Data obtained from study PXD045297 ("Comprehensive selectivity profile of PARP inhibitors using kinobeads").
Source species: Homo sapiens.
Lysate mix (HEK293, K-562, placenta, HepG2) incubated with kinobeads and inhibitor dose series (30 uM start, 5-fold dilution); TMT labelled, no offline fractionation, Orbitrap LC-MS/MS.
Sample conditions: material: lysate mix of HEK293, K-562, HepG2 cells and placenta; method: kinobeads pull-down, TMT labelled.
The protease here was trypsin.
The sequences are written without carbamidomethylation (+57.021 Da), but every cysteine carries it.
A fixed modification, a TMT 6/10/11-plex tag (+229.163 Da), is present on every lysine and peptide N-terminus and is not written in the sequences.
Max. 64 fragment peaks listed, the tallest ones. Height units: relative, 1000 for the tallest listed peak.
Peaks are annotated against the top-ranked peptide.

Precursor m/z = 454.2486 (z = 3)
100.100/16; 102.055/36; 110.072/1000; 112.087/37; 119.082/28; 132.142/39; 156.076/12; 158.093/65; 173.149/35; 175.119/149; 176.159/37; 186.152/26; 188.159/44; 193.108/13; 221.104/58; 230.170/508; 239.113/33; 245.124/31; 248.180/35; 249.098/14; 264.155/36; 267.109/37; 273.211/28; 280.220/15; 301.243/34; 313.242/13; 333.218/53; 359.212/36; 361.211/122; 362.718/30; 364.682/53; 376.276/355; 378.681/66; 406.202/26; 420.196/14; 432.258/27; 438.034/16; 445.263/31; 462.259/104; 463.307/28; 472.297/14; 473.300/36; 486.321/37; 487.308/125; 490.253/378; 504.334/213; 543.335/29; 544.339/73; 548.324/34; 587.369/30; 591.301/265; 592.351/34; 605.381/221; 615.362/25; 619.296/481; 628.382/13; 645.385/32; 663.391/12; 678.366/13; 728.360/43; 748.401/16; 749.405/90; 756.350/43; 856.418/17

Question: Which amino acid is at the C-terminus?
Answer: Lysine (K).

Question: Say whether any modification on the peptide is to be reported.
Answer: None to report.

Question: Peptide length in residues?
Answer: Residue count: 7.

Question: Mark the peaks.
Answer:
* 110.072 = imm H
* 230.170 = tag ion
* 619.296 = b3
* 490.253 = b2
* 376.276 = y1
* 591.301 = a3
* 605.381 = y3
* 504.334 = y2
* 487.308 = y2-17
* 361.211 = b1
* 462.259 = a2
* 378.681 = b4(2+)
* 221.104 = int HT-18
* 333.218 = a1
* 756.350 = b4
* 728.360 = a4
* 486.321 = y2-18
* 267.109 = int EH
* 102.055 = imm E
* 239.113 = int HT
* 362.718 = y4-18(2+)
* 587.369 = y3-18
* 420.196 = b5-18(2+)
* 249.098 = int EH-18

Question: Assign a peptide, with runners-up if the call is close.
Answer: MEEHTQK - 98%

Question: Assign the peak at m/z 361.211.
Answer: The ion b1 accounts for m/z 361.211: the first residue (M), charge 1+.